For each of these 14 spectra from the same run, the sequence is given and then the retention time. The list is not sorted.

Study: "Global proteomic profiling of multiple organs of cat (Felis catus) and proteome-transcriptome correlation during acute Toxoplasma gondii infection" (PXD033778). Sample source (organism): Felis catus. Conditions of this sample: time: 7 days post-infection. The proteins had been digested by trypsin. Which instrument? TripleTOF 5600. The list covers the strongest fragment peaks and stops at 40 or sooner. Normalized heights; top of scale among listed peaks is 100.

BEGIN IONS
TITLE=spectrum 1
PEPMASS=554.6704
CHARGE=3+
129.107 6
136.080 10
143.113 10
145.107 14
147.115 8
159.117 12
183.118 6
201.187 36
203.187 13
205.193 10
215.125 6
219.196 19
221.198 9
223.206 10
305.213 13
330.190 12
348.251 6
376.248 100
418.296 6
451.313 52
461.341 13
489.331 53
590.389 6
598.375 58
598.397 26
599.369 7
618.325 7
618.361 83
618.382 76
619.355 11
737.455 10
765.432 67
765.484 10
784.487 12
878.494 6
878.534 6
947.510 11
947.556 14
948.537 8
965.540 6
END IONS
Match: [+304.2054]-AIEFLSVFK[+304.2054] (99%)
Marked peaks: intact tag (305.213), a1 (348.251), b1 (376.248), y1 (451.313), a2 (461.341), b2 (489.331), a3 (590.389), y2 (598.397), b3 (618.382), b4 (765.432), y4 (784.487), b5 (878.534), b6-H2O (947.556)
tR = 51.5 min

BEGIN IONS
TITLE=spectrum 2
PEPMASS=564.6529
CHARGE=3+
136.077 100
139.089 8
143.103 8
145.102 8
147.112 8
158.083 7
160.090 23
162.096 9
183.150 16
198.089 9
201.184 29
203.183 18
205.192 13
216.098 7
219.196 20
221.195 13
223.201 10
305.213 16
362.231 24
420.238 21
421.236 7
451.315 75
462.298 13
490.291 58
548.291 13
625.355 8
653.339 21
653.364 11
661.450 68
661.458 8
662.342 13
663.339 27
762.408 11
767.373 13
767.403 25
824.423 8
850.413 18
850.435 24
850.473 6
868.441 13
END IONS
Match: [+304.2054]-GQYNTYPIK[+304.2054] (99%)
Marked peaks: imm Y (136.077), internal-NT-H2O (198.089), internal-NT (216.098), intact tag (305.213), b1 (362.231), y1 (451.315), a2 (462.298), b2 (490.291), a3 (625.355), b3 (653.364), y3 (661.458), b4 (767.403), b5-H2O (850.435), b5 (868.441)
tR = 23.3 min

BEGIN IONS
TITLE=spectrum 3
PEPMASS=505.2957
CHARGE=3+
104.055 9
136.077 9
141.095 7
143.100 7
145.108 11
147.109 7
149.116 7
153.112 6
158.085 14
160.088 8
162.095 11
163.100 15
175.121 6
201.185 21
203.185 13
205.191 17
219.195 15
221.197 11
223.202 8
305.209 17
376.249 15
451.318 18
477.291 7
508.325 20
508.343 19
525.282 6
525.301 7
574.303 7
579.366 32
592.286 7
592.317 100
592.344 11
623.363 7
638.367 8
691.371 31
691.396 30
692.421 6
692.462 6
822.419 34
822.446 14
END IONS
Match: [+304.2054]-ATDVMIAGK[+304.2054] (99%)
Marked peaks: imm M (104.055), b1 (376.249), y1 (451.318), b2 (477.291), y2 (508.343), b3-H2O (574.303), y3 (579.366), b3 (592.317), b4 (691.396), y4 (692.462), b5 (822.446)
tR = 25.2 min

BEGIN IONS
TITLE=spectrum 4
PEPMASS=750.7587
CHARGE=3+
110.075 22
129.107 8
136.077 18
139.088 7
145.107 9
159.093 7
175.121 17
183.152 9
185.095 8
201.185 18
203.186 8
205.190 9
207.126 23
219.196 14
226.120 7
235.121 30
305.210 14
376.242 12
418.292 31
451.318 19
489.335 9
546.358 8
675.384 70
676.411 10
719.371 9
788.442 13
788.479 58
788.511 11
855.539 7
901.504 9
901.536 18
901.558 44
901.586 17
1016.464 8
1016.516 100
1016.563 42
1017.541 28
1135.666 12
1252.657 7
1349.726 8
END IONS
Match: [+304.2054]-LAADLLPHVPSLTSGEVAR (99%)
Marked peaks: y1 (175.121), intact tag (305.210), b1 (418.292), b2 (489.335), y7 (719.371), y15++ (788.442), b5 (788.479), b6 (901.558), b8 (1135.666), y12 (1252.657), y13 (1349.726)
tR = 45.2 min

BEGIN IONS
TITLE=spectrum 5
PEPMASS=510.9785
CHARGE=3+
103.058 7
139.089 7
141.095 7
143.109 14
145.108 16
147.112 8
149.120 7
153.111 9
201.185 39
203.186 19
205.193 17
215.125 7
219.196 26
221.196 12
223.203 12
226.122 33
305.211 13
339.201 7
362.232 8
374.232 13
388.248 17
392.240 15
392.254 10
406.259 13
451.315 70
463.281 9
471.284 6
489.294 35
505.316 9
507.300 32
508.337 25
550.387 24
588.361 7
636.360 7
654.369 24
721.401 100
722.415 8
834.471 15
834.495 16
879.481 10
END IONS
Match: [+304.2054]-SLTDLFVK[+304.2054] (99%)
Marked peaks: intact tag (305.211), b1 (392.240), y1 (451.315), y5++ (463.281), precursor-NH3+++ (505.316), y2 (550.387), b3-H2O (588.361), b4 (721.401), b5 (834.495)
tR = 39.4 min

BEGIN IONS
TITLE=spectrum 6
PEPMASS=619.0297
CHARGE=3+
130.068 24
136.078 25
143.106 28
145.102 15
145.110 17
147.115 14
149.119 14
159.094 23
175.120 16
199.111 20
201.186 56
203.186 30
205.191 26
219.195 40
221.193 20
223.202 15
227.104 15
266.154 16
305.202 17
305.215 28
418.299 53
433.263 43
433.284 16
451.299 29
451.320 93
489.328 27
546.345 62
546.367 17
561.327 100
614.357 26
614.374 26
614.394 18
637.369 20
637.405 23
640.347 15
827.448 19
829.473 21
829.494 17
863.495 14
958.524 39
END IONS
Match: [+304.2054]-LAGPWEVALYK[+304.2054] (99%)
Marked peaks: imm Y (136.078), imm W (159.094), b1 (418.299), y1 (451.320), b2 (489.328), b3 (546.345), y2 (614.374), b5 (829.494), b6 (958.524)
tR = 46.2 min

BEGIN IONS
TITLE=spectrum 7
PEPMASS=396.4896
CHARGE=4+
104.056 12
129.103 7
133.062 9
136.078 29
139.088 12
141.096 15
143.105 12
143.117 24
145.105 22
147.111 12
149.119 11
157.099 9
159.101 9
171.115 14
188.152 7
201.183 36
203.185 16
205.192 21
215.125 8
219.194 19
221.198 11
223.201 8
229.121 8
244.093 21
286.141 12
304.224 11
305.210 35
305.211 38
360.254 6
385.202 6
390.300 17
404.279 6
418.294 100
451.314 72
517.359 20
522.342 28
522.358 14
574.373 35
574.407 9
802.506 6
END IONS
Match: [+304.2054]-IVGLDQMAK[+304.2054] (99%)
Marked peaks: imm M (104.056), intact tag (305.210), a1 (390.300), b1 (418.294), y1 (451.314), b2 (517.359), y2 (522.358), b3 (574.373), b5 (802.506)
tR = 32.4 min

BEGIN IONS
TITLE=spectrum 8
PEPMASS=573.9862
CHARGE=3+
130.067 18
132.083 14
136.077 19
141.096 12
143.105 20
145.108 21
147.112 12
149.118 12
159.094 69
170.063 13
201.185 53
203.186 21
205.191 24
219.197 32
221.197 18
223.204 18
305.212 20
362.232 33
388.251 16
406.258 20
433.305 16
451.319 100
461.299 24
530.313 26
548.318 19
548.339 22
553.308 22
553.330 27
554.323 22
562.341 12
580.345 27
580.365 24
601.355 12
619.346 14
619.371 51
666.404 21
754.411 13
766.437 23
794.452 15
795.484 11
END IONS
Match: [+304.2054]-GVSAFSTWEK[+304.2054] (99%)
Marked peaks: imm W (159.094), intact tag (305.212), b1 (362.232), a2 (433.305), y1 (451.319), b2 (461.299), b3 (548.339), y2-H2O (562.341), y2 (580.365), b4-H2O (601.355), b4 (619.371), b5 (766.437)
tR = 32.7 min

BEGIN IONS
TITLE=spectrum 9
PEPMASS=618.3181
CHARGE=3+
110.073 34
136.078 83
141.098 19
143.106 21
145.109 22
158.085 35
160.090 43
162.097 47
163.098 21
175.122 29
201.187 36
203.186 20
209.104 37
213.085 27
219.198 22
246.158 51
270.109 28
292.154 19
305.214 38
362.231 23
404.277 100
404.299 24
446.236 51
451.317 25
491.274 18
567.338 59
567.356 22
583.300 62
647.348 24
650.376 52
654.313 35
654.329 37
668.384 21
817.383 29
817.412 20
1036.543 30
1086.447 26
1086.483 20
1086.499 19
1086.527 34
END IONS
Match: [+304.2054]-VYTVGPDYAHAEAR (99%)
Marked peaks: imm H (110.073), imm Y (136.078), y1 (175.122), internal-AH (209.104), internal-PD (213.085), y2 (246.158), internal-GPD (270.109), y5++ (292.154), intact tag (305.214), b1 (404.277), y4 (446.236), b2 (567.338), y5 (583.300), b3-H2O (650.376), y6 (654.329), b3 (668.384), y7 (817.383), b7 (1036.543), y10 (1086.499)
tR = 24.2 min

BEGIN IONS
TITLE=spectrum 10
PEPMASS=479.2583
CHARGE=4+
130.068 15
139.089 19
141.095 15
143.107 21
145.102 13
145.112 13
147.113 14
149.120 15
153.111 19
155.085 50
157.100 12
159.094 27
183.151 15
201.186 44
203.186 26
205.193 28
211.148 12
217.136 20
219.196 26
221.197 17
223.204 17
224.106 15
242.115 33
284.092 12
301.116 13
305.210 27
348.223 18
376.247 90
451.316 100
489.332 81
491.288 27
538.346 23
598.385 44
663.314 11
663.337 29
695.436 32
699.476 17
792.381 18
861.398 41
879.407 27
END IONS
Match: [+304.2054]-WGDESVPGSPFK[+304.2054] (99%)
Marked peaks: imm W (159.094), intact tag (305.210), y3++ (348.223), y1 (451.316), b1 (491.288), y2 (598.385), b3 (663.337), y3 (695.436), b4 (792.381), b5-H2O (861.398), b5 (879.407)
tR = 34.4 min

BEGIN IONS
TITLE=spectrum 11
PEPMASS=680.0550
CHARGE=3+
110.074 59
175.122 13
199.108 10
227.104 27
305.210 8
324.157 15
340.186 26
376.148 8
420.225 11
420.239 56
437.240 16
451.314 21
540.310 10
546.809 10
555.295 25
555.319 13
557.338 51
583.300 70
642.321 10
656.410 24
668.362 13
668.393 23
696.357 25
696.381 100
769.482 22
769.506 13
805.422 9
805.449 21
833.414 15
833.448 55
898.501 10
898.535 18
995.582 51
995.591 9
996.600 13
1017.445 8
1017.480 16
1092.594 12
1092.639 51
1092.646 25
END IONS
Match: [+304.2054]-DYLHLPPEIVPATLR (99%)
Marked peaks: imm H (110.074), y1 (175.122), internal-PE-CO (199.108), internal-PE (227.104), intact tag (305.210), internal-PPE (324.157), internal-PEI (340.186), b1 (420.239), internal-LPPE (437.240), y5-NH3 (540.310), a2 (555.319), y5 (557.338), b2 (583.300), y6 (656.410), a3 (668.393), b3 (696.381), y7 (769.482), a4 (805.449), b4 (833.448), y8 (898.535), y9 (995.591), y10 (1092.639)
tR = 43.7 min

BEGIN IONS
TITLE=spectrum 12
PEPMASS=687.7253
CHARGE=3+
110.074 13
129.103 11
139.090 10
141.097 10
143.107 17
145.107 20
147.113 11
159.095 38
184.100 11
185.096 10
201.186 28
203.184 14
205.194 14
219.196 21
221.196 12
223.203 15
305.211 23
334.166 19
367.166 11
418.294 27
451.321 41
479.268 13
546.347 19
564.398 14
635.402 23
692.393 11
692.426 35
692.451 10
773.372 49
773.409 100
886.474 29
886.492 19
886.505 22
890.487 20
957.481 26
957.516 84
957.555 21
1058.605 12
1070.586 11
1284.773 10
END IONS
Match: [+304.2054]-LQESQLPGPDQLK[+304.2054] (99%)
Marked peaks: intact tag (305.211), b1 (418.294), y1 (451.321), b2 (546.347), y2 (564.398), y3 (692.451), b5 (890.487), y7 (1058.605)
tR = 31.0 min

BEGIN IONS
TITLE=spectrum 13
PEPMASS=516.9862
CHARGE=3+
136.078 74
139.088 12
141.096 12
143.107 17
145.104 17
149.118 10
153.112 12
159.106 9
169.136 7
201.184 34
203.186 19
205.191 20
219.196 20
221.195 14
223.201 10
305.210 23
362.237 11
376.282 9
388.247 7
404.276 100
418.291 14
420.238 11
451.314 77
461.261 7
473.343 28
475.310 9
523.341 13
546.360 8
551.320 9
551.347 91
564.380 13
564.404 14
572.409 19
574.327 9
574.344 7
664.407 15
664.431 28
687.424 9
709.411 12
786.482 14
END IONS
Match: [+304.2054]-VFIYGTLK[+304.2054] (99%)
Marked peaks: imm Y (136.078), intact tag (305.210), a1 (376.282), b1 (404.276), y1 (451.314), b2 (551.347), y2 (564.404), b3 (664.431)
tR = 38.4 min

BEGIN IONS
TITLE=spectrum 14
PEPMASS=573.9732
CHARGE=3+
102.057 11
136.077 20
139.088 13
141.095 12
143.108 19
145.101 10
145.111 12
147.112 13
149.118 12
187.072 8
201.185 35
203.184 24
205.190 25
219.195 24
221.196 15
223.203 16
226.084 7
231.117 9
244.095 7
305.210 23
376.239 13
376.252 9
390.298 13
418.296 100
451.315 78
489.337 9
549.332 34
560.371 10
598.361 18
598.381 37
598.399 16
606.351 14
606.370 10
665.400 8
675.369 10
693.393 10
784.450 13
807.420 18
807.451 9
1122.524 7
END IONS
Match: [+304.2054]-LMGSNEGEFK[+304.2054] (99%)
Marked peaks: intact tag (305.210), a1 (390.298), b1 (418.296), y1 (451.315), b2 (549.332), y2 (598.381), b3 (606.351), b4-H2O (675.369), b4 (693.393), y4 (784.450), b5 (807.420), b8 (1122.524)
tR = 28.0 min